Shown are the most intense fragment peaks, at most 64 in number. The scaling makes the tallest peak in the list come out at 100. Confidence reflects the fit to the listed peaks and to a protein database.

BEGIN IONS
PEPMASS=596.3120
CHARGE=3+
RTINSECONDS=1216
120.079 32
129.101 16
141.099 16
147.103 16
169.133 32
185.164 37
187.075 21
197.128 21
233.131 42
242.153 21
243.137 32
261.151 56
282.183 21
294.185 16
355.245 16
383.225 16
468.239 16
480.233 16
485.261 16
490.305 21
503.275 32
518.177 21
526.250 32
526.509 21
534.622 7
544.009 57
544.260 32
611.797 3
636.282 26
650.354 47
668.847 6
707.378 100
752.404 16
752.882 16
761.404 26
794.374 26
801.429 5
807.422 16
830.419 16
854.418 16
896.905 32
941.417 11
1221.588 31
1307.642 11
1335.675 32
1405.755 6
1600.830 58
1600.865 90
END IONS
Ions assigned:
mz,ion
294.185,y2 +FK
197.128,y3 2+ +V
490.305,y4 +P
761.404,y7 +DGV
752.404,y14 2+
1600.865,y15 +P
187.075,b2 +AD
468.239,b5 +PLA
129.101,y1-H2O
282.183,int(PLA)
120.079,immonium F
Assignment: ADPLATEAEKDGVPVFK
Reliability: fairly confident
Mods: none; Elemental formula: C80H127N19O27; Theoretical neutral mass: 1785.9149 Da; Matched intensity: 23%; Backbone bonds with an ion: 7 of 16; Source protein: formyltetrahydrofolate dehydrogenase (aldh1l1, A0A8C4HCS5); Residues: 82-98; Species: Dicentrarchus labrax; Neutral mass: 1785.914 Da

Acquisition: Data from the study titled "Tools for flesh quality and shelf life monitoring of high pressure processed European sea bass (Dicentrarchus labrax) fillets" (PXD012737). Taxon: Dicentrarchus labrax. The sample: run type: pooled QC. Proteolytic enzyme: trypsin. MS used: TripleTOF 5600.